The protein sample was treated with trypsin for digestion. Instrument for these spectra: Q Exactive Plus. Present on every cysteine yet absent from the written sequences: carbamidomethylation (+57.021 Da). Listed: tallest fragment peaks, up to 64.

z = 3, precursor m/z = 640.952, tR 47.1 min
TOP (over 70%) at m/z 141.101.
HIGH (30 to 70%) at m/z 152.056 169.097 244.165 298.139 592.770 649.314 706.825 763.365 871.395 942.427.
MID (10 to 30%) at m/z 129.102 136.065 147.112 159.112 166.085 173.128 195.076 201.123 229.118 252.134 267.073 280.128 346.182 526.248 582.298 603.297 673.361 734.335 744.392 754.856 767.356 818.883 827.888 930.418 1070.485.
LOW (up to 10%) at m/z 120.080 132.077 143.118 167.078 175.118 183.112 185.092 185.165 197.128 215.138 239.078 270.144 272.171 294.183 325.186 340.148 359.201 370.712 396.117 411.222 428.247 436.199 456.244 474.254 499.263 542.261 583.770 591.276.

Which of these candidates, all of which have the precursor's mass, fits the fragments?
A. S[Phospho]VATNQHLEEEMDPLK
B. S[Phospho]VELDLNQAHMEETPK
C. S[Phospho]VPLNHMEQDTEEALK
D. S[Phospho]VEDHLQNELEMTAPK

It is B, S[Phospho]VELDLNQAHMEETPK. Series b and y, matched ions: 3 for A, 16 for B, 3 for C and 6 for D.

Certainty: high, 99%
Peak assignments: 129.10 y1-H2O; 147.11 y1; 169.10 b2-H3PO4; 229.12 y4-NH3^2+; 239.08 a2; 244.17 y2; 267.07 b2; 298.14 b3-H3PO4; 396.12 b3; 411.22 b4-H3PO4; 436.20 y7^2+; 456.24 y4-H2O; 474.25 y4; 526.25 b5-H3PO4; 583.77 y10-H2O^2+; 592.77 y10^2+; 603.30 y5; 649.31 y11^2+; 706.83 y12^2+; 734.34 y6; 754.86 y13-NH3^2+; 763.37 y13^2+; 818.88 y14-H2O^2+; 827.89 y14^2+; 871.40 y7; 942.43 y8; 1070.49 y9